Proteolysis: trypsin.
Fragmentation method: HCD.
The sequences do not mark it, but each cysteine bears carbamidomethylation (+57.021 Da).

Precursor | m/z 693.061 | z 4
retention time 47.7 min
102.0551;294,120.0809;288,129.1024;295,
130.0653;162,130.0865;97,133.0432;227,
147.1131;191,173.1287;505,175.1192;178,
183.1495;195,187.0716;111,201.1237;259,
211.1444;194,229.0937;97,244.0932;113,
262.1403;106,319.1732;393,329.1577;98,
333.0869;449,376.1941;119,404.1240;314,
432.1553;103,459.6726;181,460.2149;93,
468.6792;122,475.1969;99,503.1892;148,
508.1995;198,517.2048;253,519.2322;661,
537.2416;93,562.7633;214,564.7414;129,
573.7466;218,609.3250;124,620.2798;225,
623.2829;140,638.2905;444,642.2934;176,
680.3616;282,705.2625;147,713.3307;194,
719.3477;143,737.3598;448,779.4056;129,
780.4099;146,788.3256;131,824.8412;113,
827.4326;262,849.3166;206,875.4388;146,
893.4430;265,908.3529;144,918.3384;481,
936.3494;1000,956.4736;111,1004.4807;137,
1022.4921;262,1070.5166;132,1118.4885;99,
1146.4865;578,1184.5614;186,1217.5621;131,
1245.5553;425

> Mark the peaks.
936.3494 (b9), 519.2322 (y4-H2O), 1146.4865 (b11), 173.1287 (internal VT-CO), 918.3384 (b9-H2O), 333.0869 (internal CGD), 737.3598 (y6), 638.2905 (y5), 1245.5553 (b12), 319.1732 (y3), 404.1240 (internal CGDA), 102.0551 (immonium E), 893.4430 (y8), 1022.4921 (y9), 201.1237 (internal VT), 517.2048 (b10²⁺), 133.0432 (immonium C(cam)), 620.2798 (y5-H2O), 573.7466 (b11²⁺), 849.3166 (b8), 508.1995 (b10-H2O²⁺), 183.1495 (internal PL-CO), 211.1444 (internal PL), 459.6726 (b9-H2O²⁺), 175.1192 (y1), 642.2934 (internal PLVCGD), 705.2625 (b6), 875.4388 (y8-H2O), 908.3529 (a9), 719.3477 (y6-H2O), 623.2829 (b12²⁺), 1004.4807 (y9-H2O), 1217.5621 (a12), 564.7414 (b11-H2O²⁺), 468.6792 (b9²⁺), 824.8412 (b16²⁺), 244.0932 (internal GDA), 187.0716 (internal DA), 432.1553 (internal VCGD), 1118.4885 (a11), 329.1577 (internal RGD), 537.2416 (y4)

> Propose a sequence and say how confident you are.
DTCRGDSGSPLVCGDAVEGVVTW[+31.9898]GSR
Confidence: 90%
Other contenders: none close

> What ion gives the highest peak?
You are looking at b9 at m/z 936.3494, which corresponds to the first 9 residues (DTCRGDSGS), charge 1+.